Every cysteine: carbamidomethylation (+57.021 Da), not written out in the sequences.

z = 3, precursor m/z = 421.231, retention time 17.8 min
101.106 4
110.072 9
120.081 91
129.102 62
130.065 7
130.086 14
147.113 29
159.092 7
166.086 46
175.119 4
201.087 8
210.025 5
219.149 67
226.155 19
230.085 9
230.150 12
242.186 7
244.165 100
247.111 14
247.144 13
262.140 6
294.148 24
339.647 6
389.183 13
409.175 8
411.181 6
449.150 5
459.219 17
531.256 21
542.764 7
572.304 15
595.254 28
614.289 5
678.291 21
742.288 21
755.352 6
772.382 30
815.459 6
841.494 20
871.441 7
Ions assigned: {"y1 +K": 147.113, "y2 +P": 244.165, "y7": 815.459, "b2 +FV": 247.144, "y1-H2O": 129.102, "y1-NH3": 130.086, "y2-H2O": 226.155, "a2": 219.149, "AE internal": 201.087, "IK internal": 242.186, "KNTD internal": 459.219, "imm. K": 101.106, "imm. F": 120.081}
Best hit: FVAEIKNTDPK
P(correct): 0.90
Mods: none; Calculated mass: 1260.6714 Da; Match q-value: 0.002; Taxon: Sordaria macrospora; Order not shown by the fragments: F1-V2, A3-E4, I5-D9

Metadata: The material is from Sordaria macrospora. Sample details: strain: R19027 (wild type); genotype: wild type; genome: PRJNA391581; material: mycelium; time: 7 days; medium: BMM liquid medium; method: trypsin digestion, pH 8. The proteins had been digested by trypsin.